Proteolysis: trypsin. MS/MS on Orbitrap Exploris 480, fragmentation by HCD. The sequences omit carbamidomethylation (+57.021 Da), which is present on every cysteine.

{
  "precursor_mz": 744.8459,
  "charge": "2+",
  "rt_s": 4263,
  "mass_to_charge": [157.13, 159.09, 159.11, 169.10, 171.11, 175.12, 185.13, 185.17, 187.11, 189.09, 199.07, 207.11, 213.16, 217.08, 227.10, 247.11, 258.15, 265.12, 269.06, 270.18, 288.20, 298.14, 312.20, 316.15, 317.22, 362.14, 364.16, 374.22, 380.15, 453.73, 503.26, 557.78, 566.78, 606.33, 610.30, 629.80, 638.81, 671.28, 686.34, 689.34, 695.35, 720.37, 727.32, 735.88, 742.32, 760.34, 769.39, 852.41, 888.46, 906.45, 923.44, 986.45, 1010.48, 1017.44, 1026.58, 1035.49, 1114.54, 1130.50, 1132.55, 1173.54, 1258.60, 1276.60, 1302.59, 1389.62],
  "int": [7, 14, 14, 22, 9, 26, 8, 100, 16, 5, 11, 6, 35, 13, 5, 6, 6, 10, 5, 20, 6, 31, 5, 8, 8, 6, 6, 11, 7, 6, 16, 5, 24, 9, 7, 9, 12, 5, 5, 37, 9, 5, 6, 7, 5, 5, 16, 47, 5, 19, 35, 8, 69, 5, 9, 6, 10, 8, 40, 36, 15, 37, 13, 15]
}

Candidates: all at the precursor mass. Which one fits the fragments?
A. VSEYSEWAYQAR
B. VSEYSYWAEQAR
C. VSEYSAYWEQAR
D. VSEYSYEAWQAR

C, peptide VSEYSAYWEQAR. Ion matches (b and y): 9 for A, 10 for B, 12 for C and 9 for D.

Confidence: 0.99
Peak assignments: 159.09 W immonium, 159.11 a2, 169.10 b2-H2O, 175.12 y1, 187.11 b2, 189.09 SE-CO internal, 199.07 SE-H2O internal, 217.08 SE internal, 298.14 b3-H2O, 316.15 b3, 362.14 SEY-H2O internal, 374.22 y3, 380.15 SEY internal, 503.26 y4, 689.34 y5, 852.41 y6, 923.44 y7, 1010.48 y8, 1173.54 y9, 1302.59 y10, 1389.62 y11